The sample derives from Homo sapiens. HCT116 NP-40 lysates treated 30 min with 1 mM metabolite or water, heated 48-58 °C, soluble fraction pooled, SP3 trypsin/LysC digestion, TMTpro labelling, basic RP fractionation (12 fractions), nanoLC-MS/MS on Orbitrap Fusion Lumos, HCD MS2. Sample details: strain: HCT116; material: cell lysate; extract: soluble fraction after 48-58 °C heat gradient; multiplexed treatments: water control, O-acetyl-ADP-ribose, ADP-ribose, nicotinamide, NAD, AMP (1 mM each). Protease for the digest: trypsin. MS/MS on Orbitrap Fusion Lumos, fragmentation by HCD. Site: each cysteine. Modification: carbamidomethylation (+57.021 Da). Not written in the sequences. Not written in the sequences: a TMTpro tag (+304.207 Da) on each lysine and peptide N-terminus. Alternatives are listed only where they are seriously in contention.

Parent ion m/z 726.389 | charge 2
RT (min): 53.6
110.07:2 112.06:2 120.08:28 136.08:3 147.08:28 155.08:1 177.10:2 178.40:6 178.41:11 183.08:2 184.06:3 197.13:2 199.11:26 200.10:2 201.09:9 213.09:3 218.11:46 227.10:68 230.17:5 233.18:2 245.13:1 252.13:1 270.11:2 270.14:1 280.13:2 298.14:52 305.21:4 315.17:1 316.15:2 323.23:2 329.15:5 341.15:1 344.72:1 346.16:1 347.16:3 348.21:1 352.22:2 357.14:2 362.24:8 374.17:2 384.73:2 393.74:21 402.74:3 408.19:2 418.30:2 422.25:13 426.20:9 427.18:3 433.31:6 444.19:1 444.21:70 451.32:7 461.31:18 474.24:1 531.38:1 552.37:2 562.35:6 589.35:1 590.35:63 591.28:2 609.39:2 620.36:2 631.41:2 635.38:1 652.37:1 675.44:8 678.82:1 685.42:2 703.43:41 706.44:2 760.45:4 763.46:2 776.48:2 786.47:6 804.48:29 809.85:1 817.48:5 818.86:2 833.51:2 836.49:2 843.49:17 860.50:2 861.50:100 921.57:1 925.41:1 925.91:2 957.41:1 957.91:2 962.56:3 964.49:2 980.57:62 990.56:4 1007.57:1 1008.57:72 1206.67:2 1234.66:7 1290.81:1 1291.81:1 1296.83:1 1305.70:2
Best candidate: GVEITGFPEAQ
Est. probability: 99%
Close rivals: none close
Modified residues: only the fixed ones; Chemical formula: C59[13C]7H103N13[15N]2O21; Bonds covered: 10 of 10; Protein: Trifunctional purine biosynthetic protein adenosine-3 (GART, P22102); Taxon: Homo sapiens; Cleavage: one end was not made by the enzyme; Stretches of unproven order: none
What each peak is: Imm-F (120.08) | y1 (147.08) | PE-28 internal (199.11) | y2-18 (200.10) | y2-17 (201.09) | y2 (218.11) | PE internal (227.10) | FP internal (245.13) | PEA-18 internal (280.13) | PEA internal (298.14) | intact tag (305.21) | y3-18 (329.15) | y3 (347.16) | b1 (362.24) | FPE internal (374.17) | y4-18 (426.20) | y4-17 (427.18) | a2 (433.31) | y4 (444.21) | b2 (461.31) | a3 (562.35) | b3 (590.35) | y5 (591.28) | a4 (675.44) | b4-18 (685.42) | b4 (703.43) | a5 (776.48) | b5-18 (786.47) | b5 (804.48) | a6 (833.51) | b6-18 (843.49) | b6 (861.50) | a7 (980.57) | b7-18 (990.56) | b7 (1008.57) | a9 (1206.67) | b9 (1234.66) | b10 (1305.70)